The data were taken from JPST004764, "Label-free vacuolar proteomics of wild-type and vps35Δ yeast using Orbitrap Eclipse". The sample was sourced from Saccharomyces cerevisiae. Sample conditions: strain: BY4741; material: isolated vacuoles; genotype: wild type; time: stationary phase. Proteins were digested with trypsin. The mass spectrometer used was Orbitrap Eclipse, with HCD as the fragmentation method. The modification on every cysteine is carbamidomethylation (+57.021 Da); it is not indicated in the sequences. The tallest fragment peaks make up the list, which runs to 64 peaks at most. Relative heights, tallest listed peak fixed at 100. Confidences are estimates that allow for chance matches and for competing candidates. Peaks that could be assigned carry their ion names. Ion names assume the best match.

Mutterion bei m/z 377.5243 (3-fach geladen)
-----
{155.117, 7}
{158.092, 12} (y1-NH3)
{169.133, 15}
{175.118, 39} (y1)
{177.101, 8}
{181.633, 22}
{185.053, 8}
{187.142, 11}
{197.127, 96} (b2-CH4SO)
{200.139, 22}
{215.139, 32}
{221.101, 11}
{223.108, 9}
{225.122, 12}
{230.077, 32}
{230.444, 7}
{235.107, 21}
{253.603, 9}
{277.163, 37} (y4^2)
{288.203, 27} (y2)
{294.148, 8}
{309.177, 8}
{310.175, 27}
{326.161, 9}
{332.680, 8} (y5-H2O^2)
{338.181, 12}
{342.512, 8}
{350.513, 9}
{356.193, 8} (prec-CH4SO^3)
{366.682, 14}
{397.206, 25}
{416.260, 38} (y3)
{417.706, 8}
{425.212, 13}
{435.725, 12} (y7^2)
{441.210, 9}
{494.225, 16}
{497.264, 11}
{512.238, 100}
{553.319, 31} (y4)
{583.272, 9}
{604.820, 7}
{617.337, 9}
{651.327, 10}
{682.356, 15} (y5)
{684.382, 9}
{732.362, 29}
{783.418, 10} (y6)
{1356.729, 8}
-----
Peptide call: M(ox)LSTEHQLR [near certain]
Modifications: oxidation on M1; Mass error: -3.5 ppm; Intensity explained: 37%; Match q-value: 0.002; From protein: Meiotic sister chromatid recombination protein 1 (MSC1, Q03104); Residues: 361-369; Taxon: Saccharomyces cerevisiae; Neutral mass: 1129.551 Da; Peptide ends: one end was not made by the enzyme; Order not shown by the fragments: M1-L2